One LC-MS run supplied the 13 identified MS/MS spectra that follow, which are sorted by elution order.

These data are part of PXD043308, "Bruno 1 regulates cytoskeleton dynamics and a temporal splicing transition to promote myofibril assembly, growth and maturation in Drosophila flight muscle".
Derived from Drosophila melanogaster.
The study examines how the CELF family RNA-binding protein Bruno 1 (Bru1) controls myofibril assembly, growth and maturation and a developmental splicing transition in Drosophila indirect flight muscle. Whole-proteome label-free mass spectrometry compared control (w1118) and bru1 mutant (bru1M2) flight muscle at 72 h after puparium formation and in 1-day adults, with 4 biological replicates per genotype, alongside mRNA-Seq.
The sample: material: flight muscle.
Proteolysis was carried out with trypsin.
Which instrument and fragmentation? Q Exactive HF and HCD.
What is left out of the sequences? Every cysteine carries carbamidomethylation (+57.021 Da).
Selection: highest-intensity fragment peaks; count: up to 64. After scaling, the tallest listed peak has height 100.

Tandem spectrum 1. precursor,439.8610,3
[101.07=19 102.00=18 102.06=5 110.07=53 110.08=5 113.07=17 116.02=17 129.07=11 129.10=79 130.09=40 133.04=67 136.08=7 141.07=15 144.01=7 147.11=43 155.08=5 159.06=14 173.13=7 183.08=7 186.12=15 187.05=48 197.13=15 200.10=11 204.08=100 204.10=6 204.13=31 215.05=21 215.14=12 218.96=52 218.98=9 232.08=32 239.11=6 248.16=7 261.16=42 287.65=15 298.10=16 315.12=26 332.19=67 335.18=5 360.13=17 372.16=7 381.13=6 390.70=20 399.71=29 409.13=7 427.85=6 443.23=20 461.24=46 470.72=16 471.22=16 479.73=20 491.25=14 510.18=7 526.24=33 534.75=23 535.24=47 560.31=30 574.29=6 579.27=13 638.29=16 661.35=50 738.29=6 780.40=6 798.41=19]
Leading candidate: CAQCHTVEAGGK (0.99)
Error: +0.8 ppm; Share of listed intensity explained: 69%; Cleavages seen: 11 of 11; Protein's organism: Drosophila melanogaster
Assignments: a2 at 204.08, y1-H2O at 129.10, y4 at 332.19, a1 at 133.04, H immonium at 110.07, y7 at 661.35, y10-NH3(2+) at 535.24, y5 at 461.24, y1 at 147.11, y3 at 261.16, y1-NH3 at 130.09, b2 at 232.08, y2 at 204.13, y6 at 560.31, y8(2+) at 399.71, y10-H2O(2+) at 534.75, y5-H2O at 443.23, y9(2+) at 479.73, y8-H2O(2+) at 390.70, Q immonium at 101.07, y8 at 798.41, b3 at 360.13, int(CH) at 298.10, y9-H2O(2+) isotope at 471.22, y9-H2O(2+) at 470.72, y2-H2O at 186.12, y11(2+) at 579.27, int(AG) at 129.07, int(AQ) at 200.10, y8-H2O at 780.40, int(HT) at 239.11, E immonium at 102.06

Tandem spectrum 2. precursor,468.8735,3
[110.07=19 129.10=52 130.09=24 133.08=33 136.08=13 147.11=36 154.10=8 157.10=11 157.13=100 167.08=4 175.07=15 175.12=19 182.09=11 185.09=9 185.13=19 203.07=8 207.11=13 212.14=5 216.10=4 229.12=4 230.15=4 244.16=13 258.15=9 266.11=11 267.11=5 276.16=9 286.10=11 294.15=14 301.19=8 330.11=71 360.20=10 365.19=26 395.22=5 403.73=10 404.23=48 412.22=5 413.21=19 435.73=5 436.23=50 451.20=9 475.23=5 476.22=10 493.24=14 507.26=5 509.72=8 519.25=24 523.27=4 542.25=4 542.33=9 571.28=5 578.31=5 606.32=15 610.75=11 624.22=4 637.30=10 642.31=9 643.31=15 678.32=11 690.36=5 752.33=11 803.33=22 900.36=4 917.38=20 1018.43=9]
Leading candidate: ALDSTNCTEHEK (0.99)
Error: -0.0 ppm; Share of listed intensity explained: 39%; Cleavages seen: 8 of 11; Protein's organism: Drosophila melanogaster
Assignments: a2 at 157.13, y1-H2O at 129.10, y1 at 147.11, y1-NH3 at 130.09, y6 at 803.33, y7 at 917.38, H immonium at 110.07, b2 at 185.13, y3 at 413.21, y5 at 643.31, y3(2+) at 207.11, y10(2+) at 610.75, y8 at 1018.43, y2-H2O at 258.15, y8(2+) at 509.72, y7-NH3 at 900.36, y4 at 542.25

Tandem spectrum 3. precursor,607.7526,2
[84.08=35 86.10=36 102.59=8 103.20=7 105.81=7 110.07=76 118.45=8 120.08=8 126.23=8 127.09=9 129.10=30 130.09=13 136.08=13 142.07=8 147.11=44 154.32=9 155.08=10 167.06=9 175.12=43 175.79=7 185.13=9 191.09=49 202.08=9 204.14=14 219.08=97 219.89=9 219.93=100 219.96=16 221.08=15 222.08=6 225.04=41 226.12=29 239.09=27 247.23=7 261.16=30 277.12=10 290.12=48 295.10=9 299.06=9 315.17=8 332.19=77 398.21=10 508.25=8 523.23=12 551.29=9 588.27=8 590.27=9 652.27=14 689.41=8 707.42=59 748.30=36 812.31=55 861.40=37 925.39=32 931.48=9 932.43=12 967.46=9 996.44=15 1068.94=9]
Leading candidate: M[Oxidation]AALCEGM[Oxidation]SGR (0.99)
Error: +1.4 ppm; Share of listed intensity explained: 35%; Cleavages seen: 6 of 10; Protein's organism: Drosophila melanogaster
Assignments: b2 at 219.08, y7 at 812.31, a2 at 191.09, b3 at 290.12, y1 at 175.12, L/I immonium at 86.10, y7-CH4SO at 748.30, y8 at 925.39, b3-CH4SO at 226.12, y6 at 652.27, y9-CH4SO at 932.43, y5 at 523.23, b2-CH4SO at 155.08, y6-CH4SO at 588.27

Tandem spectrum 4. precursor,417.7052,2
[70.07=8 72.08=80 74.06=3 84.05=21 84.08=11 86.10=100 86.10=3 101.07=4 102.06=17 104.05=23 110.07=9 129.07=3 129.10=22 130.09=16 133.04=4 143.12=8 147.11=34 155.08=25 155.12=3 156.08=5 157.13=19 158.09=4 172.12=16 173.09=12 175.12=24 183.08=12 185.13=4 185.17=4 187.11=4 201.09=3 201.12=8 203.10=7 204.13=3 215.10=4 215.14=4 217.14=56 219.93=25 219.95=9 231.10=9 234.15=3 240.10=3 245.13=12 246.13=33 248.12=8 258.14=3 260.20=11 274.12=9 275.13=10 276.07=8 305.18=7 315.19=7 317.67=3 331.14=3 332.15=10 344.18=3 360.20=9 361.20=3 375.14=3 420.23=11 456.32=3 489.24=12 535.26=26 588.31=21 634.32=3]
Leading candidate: EAVDCLK (0.95)
Error: +0.6 ppm; Share of listed intensity explained: 46%; Cleavages seen: 5 of 6
Assignments: L/I immonium at 86.10, V immonium at 72.08, y1 at 147.11, y4 at 535.26, y1-H2O at 129.10, E-H2O immonium at 84.05, a1 at 102.06, y1-NH3 at 130.09, b2-H2O at 183.08, a2 at 173.09, y2 at 260.20, K-NH3 immonium at 84.08, y3 at 420.23, C(cam) immonium at 133.04, y5(2+) at 317.67, y5 at 634.32, b2 at 201.09, y6-H2O(2+) at 344.18, int(VDC) at 375.14

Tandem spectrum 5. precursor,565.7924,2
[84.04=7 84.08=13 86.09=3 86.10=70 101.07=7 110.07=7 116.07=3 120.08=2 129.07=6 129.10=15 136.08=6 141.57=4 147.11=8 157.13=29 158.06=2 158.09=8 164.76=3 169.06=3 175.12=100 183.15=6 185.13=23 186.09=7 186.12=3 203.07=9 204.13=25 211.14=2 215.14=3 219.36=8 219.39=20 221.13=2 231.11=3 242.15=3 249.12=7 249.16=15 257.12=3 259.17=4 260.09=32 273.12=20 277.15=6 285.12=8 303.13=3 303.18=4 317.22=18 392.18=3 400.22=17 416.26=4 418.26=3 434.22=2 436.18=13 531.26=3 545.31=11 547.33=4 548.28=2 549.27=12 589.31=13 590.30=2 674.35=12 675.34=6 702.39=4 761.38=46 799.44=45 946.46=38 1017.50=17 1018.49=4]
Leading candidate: LAGQSEELQR (0.99)
Error: -2.2 ppm; Share of listed intensity explained: 53%; Cleavages seen: 9 of 9; Protein's organism: Drosophila melanogaster
Assignments: y1 at 175.12, L/I immonium at 86.10, y6 at 761.38, y8 at 946.46, a2 at 157.13, b2 at 185.13, int(GQS) at 273.12, y9 at 1017.50, y5 at 674.35, y4 at 545.31, y1-NH3 at 158.09, E-H2O immonium at 84.04, int(GQ) at 186.09, Q immonium at 101.07, int(AG) at 129.07, y3 at 416.26, y2 at 303.18, b3 at 242.15, int(AGQ) at 257.12

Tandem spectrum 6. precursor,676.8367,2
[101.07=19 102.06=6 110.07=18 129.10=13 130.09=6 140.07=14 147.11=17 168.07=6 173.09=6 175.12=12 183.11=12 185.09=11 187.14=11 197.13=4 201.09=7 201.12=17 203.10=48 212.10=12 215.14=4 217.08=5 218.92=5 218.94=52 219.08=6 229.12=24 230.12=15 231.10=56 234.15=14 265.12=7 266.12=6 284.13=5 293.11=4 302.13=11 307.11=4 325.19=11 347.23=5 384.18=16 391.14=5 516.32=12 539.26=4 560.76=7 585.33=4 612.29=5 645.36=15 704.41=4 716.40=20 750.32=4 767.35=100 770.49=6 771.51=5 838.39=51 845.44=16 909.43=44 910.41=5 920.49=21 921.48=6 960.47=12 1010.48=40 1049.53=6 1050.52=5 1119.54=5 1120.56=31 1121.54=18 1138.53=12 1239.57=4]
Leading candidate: ITQTAAPMNSYR (0.99)
Error: +2.5 ppm; Share of listed intensity explained: 36%; Cleavages seen: 8 of 11; Protein's organism: Drosophila melanogaster
Assignments: y6 at 767.35, y7 at 838.39, y8 at 909.43, y9 at 1010.48, Q immonium at 101.07, y6(2+) at 384.18, y1 at 175.12, y10 at 1138.53, a2 at 187.14, b3-H2O at 325.19, y10-H2O(2+) at 560.76, b2 at 215.14, y6-NH3 at 750.32, b2-H2O at 197.13, y11 at 1239.57, y4 at 539.26

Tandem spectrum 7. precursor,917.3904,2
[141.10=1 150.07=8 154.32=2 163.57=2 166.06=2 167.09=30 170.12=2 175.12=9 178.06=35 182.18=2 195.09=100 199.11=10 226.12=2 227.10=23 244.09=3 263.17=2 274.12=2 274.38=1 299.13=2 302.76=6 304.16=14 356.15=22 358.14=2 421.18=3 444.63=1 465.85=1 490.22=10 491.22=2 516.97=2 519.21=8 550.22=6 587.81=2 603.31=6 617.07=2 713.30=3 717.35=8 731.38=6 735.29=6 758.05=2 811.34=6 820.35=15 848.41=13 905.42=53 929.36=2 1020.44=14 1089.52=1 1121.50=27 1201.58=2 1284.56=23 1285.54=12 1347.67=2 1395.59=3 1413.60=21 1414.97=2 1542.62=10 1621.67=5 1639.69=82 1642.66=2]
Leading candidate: GHPEEYTDGMNLGEER (0.99)
Error: +1.5 ppm; Share of listed intensity explained: 80%; Cleavages seen: 12 of 15; Protein's organism: Drosophila melanogaster
Assignments: b2 at 195.09, y14 at 1639.69, y8 at 905.42, a2 at 167.09, y10 at 1121.50, int(PE) at 227.10, y11 at 1284.56, int(PEE) at 356.15, y12 at 1413.60, y14(2+) at 820.35, y2 at 304.16, y9 at 1020.44, y4 at 490.22, y13 at 1542.62, int(PE-CO) at 199.11, y1 at 175.12, y6 at 717.35, int(PEEY) at 519.21, int(PEEYTD) at 735.29, b5 at 550.22, y5 at 603.31, y14-H2O(2+) at 811.34, y14-H2O at 1621.67, b4 at 421.18, b6 at 713.30, y12-H2O at 1395.59, b8 at 929.36

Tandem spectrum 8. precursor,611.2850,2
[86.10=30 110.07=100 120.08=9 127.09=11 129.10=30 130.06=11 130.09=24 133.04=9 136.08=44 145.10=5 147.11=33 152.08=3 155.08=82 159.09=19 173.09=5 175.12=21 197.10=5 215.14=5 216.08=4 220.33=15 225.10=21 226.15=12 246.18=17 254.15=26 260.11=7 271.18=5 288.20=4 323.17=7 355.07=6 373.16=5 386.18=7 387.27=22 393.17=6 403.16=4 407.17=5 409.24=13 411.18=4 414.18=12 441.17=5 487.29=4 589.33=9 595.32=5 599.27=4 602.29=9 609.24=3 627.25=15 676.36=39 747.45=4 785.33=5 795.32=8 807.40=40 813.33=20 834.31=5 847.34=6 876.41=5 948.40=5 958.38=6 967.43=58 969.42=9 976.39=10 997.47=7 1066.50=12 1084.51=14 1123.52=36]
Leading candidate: HSSEWWYVK (0.90)
Error: -4.9 ppm; Share of listed intensity explained: 44%; Cleavages seen: 7 of 8; Protein's organism: Drosophila melanogaster
Assignments: H immonium at 110.07, Y immonium at 136.08, y1 at 147.11, y1-H2O at 129.10, y1-NH3 at 130.09, b2 at 225.10, b6 at 813.33, W immonium at 159.09, y2 at 246.18, b5 at 627.25, y8 at 1084.51, y3 at 409.24, y8-H2O at 1066.50, b7 at 976.39, p-H2O(2+) at 602.29, b6-H2O at 795.32, y7 at 997.47, b7-H2O at 958.38, b4 at 441.17, a2 at 197.10, a7 at 948.40, b6(2+) at 407.17, a6 at 785.33, y4 at 595.32, int(SEW) at 403.16, b5-H2O at 609.24

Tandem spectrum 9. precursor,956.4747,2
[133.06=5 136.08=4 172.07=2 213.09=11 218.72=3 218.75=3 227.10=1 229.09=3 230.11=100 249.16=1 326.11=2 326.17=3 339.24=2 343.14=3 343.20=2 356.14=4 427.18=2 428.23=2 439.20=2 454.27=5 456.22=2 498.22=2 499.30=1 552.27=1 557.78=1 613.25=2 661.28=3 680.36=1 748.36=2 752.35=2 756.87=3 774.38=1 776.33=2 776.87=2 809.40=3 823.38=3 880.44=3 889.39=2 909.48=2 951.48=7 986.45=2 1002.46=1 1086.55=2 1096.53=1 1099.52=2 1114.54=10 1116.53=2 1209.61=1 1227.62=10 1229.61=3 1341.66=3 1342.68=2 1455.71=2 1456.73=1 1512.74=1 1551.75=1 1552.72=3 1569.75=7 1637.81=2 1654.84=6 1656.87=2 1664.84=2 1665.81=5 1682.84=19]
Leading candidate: KPIDPEEAAYINNGGIPN (0.99)
Error: -1.3 ppm; Share of listed intensity explained: 84%; Cleavages seen: 14 of 17; Protein's organism: Drosophila melanogaster
Assignments: y2 at 230.11, b16 at 1682.84, y2-NH3 at 213.09, b10 at 1114.54, b11 at 1227.62, b9 at 951.48, b15 at 1569.75, a16 at 1654.84, b16-NH3 at 1665.81, y1 at 133.06, b4 at 454.27, Y immonium at 136.08, int(PEE) at 356.14, int(NN) at 229.09, b14(2+) at 756.87, b8 at 880.44, int(NNGG) at 343.14, y3-NH3 at 326.17, b7 at 809.40, b12 at 1341.66, b15-NH3 at 1552.72, int(PEEAAY) at 661.28, b16-H2O at 1664.84, b15-NH3(2+) at 776.87, int(PEEA) at 427.18, a10 at 1086.55, b14-NH3(2+) at 748.36, int(PEEAA) at 498.22, y3 at 343.20, b3 at 339.24, b13 at 1455.71, int(NG) at 172.07, b10(2+) at 557.78, int(PE) at 227.10, b10-H2O at 1096.53, b11-H2O at 1209.61, b6 at 680.36, b14 at 1512.74, b15-H2O at 1551.75

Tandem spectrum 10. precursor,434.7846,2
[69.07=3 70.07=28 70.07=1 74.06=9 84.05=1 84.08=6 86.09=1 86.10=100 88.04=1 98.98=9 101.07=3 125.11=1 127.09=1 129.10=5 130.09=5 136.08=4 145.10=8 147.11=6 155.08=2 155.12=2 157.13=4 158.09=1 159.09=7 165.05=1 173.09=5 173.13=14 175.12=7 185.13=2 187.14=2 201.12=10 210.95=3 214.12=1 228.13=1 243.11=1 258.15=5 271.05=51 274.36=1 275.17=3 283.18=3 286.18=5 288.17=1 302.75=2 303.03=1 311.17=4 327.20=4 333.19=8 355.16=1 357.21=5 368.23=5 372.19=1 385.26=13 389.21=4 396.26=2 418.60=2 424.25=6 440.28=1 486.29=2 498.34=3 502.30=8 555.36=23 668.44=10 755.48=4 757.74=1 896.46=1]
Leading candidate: LSLGLPLR (0.99)
Error: +0.5 ppm; Share of listed intensity explained: 51%; Cleavages seen: 6 of 7; Protein's organism: Drosophila melanogaster
Assignments: L/I immonium at 86.10, P immonium at 70.07, y5 at 555.36, a2 at 173.13, y3 at 385.26, y6 at 668.44, b2 at 201.12, y1 at 175.12, y3-NH3 at 368.23, int(SLG) at 258.15, y7 at 755.48, y4 at 498.34, y1-NH3 at 158.09
Looks chimeric with: TALAIDTIINQK (3+), giving y1 at 147.11, b2 at 173.09, y2 at 275.17, b3 at 286.18, b4 at 357.21, y3 at 389.21, y4 at 502.30

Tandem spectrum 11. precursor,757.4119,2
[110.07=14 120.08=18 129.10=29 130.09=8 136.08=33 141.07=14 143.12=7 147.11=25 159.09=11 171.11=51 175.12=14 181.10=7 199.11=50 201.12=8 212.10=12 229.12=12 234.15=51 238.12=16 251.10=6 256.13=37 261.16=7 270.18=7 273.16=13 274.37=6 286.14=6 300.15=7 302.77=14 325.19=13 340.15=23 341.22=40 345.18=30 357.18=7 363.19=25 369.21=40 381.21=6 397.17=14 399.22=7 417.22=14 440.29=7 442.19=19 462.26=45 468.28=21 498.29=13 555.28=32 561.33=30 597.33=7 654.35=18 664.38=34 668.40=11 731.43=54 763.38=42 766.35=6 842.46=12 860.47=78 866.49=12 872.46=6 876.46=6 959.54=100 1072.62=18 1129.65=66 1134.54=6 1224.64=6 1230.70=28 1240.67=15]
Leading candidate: ADPTGLVEGIVVESK (0.99)
Error: +3.8 ppm; Share of listed intensity explained: 69%; Cleavages seen: 12 of 14; Protein's organism: Drosophila melanogaster
Assignments: y9 at 959.54, y8 at 860.47, y11 at 1129.65, y7 at 731.43, y2 at 234.15, int(GL) at 171.11, int(PT) at 199.11, y4 at 462.26, int(PTGL) at 369.21, a3 at 256.13, y13(2+) at 664.38, b6 at 555.28, y3-H2O at 345.18, y5 at 561.33, y1-H2O at 129.10, y12 at 1230.70, y1 at 147.11, y3 at 363.19, int(PTGLV) at 468.28, b5 at 442.19, b7 at 654.35, y10 at 1072.62, int(VE) at 229.12, y8-H2O at 842.46, int(VE-CO) at 201.12, y1-NH3 at 130.09, int(GLV) at 270.18, int(GL-CO) at 143.12, int(GLVE) at 399.22, int(EGI) at 300.15, int(PT-H2O) at 181.10, int(PTGLVE) at 597.33, int(VEG) at 286.14

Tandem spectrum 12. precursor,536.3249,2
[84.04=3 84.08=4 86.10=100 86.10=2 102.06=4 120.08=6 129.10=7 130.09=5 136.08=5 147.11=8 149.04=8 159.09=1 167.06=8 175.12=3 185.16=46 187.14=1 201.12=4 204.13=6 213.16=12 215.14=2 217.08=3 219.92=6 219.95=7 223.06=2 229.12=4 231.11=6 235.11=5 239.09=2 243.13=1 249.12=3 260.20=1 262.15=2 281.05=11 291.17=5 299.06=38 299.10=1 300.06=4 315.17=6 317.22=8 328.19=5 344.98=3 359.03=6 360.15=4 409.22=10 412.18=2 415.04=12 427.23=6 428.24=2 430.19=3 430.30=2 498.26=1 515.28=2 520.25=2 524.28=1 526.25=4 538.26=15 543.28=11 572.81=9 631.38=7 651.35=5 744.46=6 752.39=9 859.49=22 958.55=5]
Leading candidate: IVDLSNLLGK (0.99)
Error: +1.6 ppm; Share of listed intensity explained: 52%; Cleavages seen: 8 of 9; Protein's organism: Drosophila melanogaster
Assignments: L/I immonium at 86.10, a2 at 185.16, y8 at 859.49, b2 at 213.16, y1 at 147.11, y3 at 317.22, y6 at 631.38, y1-H2O at 129.10, y2 at 204.13, int(LSN) at 315.17, y7 at 744.46, b3 at 328.19, y9 at 958.55, y1-NH3 at 130.09, K-NH3 immonium at 84.08, int(LS) at 201.12, int(DL) at 229.12, int(DLSN) at 430.19, y4 at 430.30

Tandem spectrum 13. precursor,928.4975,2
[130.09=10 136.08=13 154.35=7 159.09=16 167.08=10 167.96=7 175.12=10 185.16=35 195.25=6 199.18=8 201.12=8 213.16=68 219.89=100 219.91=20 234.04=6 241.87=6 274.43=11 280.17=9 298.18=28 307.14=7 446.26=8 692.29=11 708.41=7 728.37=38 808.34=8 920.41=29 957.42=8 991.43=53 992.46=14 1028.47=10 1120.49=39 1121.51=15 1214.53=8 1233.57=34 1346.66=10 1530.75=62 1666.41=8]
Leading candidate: LVLPSLLEALDEDSWR (0.99)
Error: +4.2 ppm; Share of listed intensity explained: 55%; Cleavages seen: 9 of 15; Protein's organism: Drosophila melanogaster
Assignments: b2 at 213.16, y13 at 1530.75, y8 at 991.43, y9 at 1120.49, a2 at 185.16, y10 at 1233.57, y7 at 920.41, int(LPS) at 298.18, W immonium at 159.09, y5 at 692.29, y11 at 1346.66, y1 at 175.12, int(LPS-H2O) at 280.17, int(SL) at 201.12